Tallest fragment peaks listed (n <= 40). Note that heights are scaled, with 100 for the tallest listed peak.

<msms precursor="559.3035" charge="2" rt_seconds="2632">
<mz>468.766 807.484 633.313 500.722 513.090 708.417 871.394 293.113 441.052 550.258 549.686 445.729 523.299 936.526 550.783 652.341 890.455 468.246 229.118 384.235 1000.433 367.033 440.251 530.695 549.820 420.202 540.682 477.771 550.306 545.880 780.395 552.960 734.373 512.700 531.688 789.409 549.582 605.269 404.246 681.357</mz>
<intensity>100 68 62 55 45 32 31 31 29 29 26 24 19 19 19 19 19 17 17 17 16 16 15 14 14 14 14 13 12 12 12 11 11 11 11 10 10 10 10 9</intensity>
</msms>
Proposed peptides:
1. VQRPQVVEY, confident, 99%
Modified residues: none
Calculated mass: 1116.5928 Da
Explained intensity: 31%
Bonds covered: 4 of 8
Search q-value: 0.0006
From protein: Nuclear receptor subfamily 2 group C member 2 (NR2C2, P49116)
Residues: 108-116
Taxon: Homo sapiens
Measured neutral mass: 1116.592 Da
Peak identities: y6 at 734.373 | b3 at 384.235 | b6 at 708.417 | b7 at 807.484 | b7 2+ at 404.246 | b8 at 936.526 | b8 2+ at 468.766 | y2-H2O at 293.113
Probably mixed in: EVTGVNVNMR, 2+, precursor 559.78. Ions: b2 at 229.118 | y3 at 420.202 | y5 at 633.313 | y7 at 789.409 | y8 at 890.455

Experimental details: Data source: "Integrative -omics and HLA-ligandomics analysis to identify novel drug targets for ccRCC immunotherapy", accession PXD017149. Material from Homo sapiens was analysed. Sample details: material: tumor tissue; clinical group: clear cell renal cell carcinoma; extract: HLA class I peptides (W6/32 immunoprecipitation). The samples were not digested with a protease. Which instrument and fragmentation? LTQ Orbitrap and CID.